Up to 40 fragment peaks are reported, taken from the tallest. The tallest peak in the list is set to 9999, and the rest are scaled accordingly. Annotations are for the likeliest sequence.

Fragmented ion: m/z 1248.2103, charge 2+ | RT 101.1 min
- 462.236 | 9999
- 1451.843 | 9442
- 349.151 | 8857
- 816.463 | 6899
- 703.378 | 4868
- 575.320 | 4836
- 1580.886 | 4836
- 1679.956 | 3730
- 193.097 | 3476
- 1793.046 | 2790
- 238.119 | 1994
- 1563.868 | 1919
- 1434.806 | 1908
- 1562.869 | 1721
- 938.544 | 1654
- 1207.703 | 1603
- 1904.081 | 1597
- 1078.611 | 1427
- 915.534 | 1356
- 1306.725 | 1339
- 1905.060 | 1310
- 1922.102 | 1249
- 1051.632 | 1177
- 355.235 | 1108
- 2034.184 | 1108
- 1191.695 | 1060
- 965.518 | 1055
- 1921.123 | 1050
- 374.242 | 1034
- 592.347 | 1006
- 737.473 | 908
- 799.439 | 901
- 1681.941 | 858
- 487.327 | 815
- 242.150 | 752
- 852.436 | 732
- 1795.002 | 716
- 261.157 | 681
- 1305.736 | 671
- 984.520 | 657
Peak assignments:
mz,ion
261.157,y2
374.242,y3
487.327,y4
737.473,y6
938.544,y8
1051.632,y9
1451.843,y13
1580.886,y14
1679.956,y15
1793.046,y16
2034.184,y18
349.151,b2
462.236,b3
575.320,b4
703.378,b5
816.463,b6
915.534,b7
1434.806,y13-NH3
1562.869,y14-H2O
1563.868,y14-NH3
1904.081,y17-NH3
799.439,b6-NH3
193.097,a1
242.150,int(QL)
355.235,int(QLL)
Ranking:
* (cam)-YQLLQLVEPFGVISNHLILNK - more likely than not, 75%
Observed mass: 2494.406 Da

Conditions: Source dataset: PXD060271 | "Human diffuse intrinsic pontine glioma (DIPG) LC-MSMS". Species: Homo sapiens. The sample: material: cells; extract: anti-Flag immunoprecipitation. Proteolysis was carried out with trypsin. Fragmentation was carried out by HCD, with Q Exactive HF as the instrument.